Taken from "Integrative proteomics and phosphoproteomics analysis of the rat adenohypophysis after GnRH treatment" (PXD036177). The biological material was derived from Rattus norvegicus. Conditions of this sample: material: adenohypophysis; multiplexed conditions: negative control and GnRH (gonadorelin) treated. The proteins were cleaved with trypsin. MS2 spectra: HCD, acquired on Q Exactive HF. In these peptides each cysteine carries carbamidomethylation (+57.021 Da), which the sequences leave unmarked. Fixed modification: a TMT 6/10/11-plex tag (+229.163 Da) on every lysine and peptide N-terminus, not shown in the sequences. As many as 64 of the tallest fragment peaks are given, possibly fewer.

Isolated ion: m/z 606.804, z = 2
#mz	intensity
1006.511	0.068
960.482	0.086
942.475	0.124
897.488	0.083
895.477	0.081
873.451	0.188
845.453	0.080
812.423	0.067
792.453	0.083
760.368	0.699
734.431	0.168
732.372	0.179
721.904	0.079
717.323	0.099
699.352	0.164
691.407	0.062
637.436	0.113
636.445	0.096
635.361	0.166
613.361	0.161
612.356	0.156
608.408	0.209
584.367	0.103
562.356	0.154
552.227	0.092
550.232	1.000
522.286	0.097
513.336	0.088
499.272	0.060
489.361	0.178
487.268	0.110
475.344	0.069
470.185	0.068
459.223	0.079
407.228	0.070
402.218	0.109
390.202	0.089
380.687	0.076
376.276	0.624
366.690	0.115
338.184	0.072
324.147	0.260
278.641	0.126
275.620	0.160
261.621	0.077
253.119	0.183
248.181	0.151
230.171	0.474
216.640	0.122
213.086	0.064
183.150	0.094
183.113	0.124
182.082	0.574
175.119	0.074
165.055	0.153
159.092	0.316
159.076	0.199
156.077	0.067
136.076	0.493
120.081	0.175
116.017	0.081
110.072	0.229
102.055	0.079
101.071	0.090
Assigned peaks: Y immonium at 136.076 | y1 at 182.082 | tag ion at 230.171 | y2 at 253.119 | b1 at 390.202 | b2 at 550.232 | a4 at 732.372 | b4 at 760.368 | a5 at 845.453 | b5 at 873.451 | b6-H2O at 942.475 | b6 at 960.482
Proposed peptide: CCPLLSAY
Assignment confidence: high
Calculated mass: 1211.5882 Da
Matched intensity: 39%
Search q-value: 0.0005
Organism: Rattus norvegicus
Observed mass: 1211.593 Da
Specificity: one end was not made by the enzyme